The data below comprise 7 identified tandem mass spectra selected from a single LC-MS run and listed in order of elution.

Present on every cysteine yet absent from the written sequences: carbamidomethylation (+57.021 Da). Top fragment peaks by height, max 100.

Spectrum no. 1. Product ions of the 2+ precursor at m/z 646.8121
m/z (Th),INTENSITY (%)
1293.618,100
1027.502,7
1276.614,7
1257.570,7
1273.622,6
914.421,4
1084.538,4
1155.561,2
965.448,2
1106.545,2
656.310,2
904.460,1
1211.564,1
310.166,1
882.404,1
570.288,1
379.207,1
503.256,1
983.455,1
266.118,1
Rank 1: HQINYPETYK
Match probability: 0.90
Peak identities:
379.21,b3
656.31,b5
882.40,b7
914.42,y7
965.45,b8-H2O
983.46,b8
1027.50,y8
1155.56,y9

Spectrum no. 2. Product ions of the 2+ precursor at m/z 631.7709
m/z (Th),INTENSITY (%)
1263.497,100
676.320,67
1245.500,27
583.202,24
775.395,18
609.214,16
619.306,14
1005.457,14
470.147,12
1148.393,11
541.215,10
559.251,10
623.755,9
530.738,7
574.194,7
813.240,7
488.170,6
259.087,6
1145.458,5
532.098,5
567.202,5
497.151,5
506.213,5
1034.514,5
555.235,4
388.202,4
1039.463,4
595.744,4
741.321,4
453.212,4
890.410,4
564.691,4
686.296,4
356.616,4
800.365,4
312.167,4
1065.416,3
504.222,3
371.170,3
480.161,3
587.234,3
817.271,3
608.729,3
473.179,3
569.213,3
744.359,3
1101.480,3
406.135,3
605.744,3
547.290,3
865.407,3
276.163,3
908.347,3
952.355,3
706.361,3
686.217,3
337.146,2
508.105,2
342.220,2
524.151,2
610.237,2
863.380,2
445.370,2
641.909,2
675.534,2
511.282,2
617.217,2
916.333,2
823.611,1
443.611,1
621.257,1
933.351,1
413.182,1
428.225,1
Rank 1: EENDVGIDDTR
Match probability: 0.99
Peak identities:
276.16,y2
388.20,y7++
470.15,b4-H2O
488.17,b4
506.21,y4
569.21,b5-H2O
587.23,b5
619.31,y5
676.32,y6
775.40,y7
890.41,y8

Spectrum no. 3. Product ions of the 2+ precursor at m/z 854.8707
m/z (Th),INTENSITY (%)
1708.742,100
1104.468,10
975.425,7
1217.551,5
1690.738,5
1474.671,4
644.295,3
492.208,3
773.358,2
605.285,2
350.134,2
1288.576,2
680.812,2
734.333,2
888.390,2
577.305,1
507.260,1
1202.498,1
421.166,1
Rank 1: YADAALESDEHFNAR
Match probability: 0.99
Peak identities:
350.13,b3
421.17,b4
492.21,b5
507.26,y4
605.29,b6
734.33,b7
773.36,y6
888.39,y7
975.43,y8
1104.47,y9
1202.50,b11
1217.55,y10
1288.58,y11
1474.67,y13
1708.74,precursor

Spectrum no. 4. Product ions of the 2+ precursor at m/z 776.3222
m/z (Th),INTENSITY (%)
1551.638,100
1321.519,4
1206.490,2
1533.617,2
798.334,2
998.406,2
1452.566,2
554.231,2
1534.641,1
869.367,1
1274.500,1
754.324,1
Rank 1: VMDAHEAFEEDMK
Match probability: 0.90
Peak identities:
554.23,b5
754.32,b7
798.33,y6
869.37,y7
998.41,y8
1206.49,y10
1274.50,b11
1321.52,y11
1452.57,y12
1551.64,precursor

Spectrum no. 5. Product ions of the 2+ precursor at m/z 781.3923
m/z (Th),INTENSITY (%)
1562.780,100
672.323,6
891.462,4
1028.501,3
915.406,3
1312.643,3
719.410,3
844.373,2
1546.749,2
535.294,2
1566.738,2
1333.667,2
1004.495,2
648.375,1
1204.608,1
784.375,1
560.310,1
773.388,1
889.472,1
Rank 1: TQQSLDSIEQGVTR
Match probability: 0.90
Peak identities:
560.31,y5
672.32,y6-NH3
889.47,y8
1004.50,y9
1204.61,y11

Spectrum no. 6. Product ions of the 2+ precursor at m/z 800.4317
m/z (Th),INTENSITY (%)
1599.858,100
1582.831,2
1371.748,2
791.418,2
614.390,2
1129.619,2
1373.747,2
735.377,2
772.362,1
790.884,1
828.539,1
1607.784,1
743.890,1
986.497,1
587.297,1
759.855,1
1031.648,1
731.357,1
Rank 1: LDKNDADTLVGVIAR
Match probability: 0.90
Peak identities:
614.39,y6
735.38,y14-NH3++
743.89,y14++
772.36,b7
791.42,precursor-H2O++
828.54,y8
986.50,b9
1129.62,y11
1371.75,y13
1599.86,precursor

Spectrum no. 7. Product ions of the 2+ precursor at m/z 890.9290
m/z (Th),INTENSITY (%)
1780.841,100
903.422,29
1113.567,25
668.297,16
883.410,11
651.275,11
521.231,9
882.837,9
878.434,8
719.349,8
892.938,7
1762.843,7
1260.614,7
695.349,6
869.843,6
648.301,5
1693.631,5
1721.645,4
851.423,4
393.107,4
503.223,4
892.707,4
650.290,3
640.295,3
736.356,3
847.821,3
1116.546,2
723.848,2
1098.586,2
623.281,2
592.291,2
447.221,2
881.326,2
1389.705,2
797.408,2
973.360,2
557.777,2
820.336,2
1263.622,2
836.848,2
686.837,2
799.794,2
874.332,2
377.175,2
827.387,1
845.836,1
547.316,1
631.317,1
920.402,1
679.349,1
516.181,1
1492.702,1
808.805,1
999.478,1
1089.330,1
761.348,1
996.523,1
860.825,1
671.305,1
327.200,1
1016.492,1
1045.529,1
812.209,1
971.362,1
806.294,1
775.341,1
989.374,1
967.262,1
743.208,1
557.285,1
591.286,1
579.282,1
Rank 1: TSGFQFPLPSAGGSSANR
Match probability: 0.90
Peak identities:
447.22,y4
503.22,b5-H2O
521.23,b5
557.29,y12++
591.29,y6
648.30,y7
650.29,b6-H2O
651.28,b6-NH3
668.30,b6
719.35,y8
878.43,b8
903.42,y10
999.48,y11-NH3
1016.49,y11
1113.57,y12
1116.55,b11-NH3
1260.61,y13
1492.70,b16
1780.84,precursor

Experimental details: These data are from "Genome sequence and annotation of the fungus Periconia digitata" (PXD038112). The sample was prepared from Periconia digitata. The proteins underwent trypsin digestion. The data come from timsTOF Pro.